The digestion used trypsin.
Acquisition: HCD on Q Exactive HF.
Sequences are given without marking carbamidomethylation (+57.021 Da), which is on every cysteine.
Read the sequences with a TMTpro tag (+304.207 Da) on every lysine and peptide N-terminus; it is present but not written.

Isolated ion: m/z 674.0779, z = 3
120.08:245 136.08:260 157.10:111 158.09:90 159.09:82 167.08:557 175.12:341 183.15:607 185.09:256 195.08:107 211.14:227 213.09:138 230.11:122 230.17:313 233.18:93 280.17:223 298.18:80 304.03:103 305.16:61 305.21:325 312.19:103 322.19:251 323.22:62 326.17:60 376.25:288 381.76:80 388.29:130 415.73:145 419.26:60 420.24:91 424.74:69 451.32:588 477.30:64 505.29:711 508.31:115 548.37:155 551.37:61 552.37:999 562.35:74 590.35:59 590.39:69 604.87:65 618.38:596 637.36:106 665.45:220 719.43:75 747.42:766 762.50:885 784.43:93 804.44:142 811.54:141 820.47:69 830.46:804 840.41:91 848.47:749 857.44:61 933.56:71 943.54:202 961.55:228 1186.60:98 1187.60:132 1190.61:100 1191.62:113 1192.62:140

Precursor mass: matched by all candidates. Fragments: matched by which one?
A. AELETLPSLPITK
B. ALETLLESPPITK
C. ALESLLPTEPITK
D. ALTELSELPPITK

A; AELETLPSLPITK. Matched b and y ions per candidate: 11 for A, 8 for B, 7 for C and 8 for D.

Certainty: secure, 99%
Fragment assignments: 157.10 internal PS-CO, 167.08 internal PS-H2O, 183.15 internal LP-CO, 185.09 internal PS, 211.14 internal LP, 280.17 internal LPS-H2O, 298.18 internal LPS, 305.21 intact tag, 312.19 internal TLP, 376.25 b1, 381.76 y4²⁺, 451.32 y1, 477.30 a2, 505.29 b2, 552.37 y2, 590.39 a3, 618.38 b3, 665.45 y3, 719.43 a4, 747.42 b4, 762.50 y4, 820.47 a5, 830.46 b5-H2O, 848.47 b5, 933.56 a6, 943.54 b6-H2O, 961.55 b6